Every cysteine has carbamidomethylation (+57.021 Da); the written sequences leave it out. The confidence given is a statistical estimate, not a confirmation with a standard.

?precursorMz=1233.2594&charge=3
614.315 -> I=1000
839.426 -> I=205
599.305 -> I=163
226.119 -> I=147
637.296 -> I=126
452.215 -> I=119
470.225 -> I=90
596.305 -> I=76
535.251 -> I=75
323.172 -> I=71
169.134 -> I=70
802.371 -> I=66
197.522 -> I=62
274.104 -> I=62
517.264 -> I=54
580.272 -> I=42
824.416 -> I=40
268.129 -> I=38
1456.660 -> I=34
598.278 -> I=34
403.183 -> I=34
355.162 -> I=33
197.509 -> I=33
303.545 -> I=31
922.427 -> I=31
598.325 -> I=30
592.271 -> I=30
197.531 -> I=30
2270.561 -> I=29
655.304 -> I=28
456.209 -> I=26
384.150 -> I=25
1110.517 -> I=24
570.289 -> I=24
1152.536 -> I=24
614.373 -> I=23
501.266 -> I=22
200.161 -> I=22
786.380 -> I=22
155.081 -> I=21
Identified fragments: 517.264: y4, 614.315: y5, 839.426: y7, 274.104: b3, 598.278: b7, 655.304: b8, 922.427: b11, 1456.660: b17, 596.305: y5-H2O, 384.150: b5-H2O, 580.272: b7-H2O, 637.296: b8-H2O, 570.289: a7, 155.081: int(GP), 226.119: int(PQ), 268.129: int(GPP[Oxidation]), 323.172: int(PQP), 535.251: int(P[Oxidation]P[Oxidation]GPPG)
Potential peptides: {"TGDAGPVGPP[Oxidation]GP[Oxidation]P[Oxidation]GPPGPPGPPSGGFDFSFLPQPP[Oxidation]QEK": 0.15, "TGDAGPVGP[Oxidation]PGPP[Oxidation]GPP[Oxidation]GPPGPPSGGFDFSFLPQPP[Oxidation]QEK": 0.15}
Observed mass: 3696.756 Da

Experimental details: This sample is of Equus caballus origin. Protease used: trypsin. The experiment used Q Exactive HF as its mass spectrometer.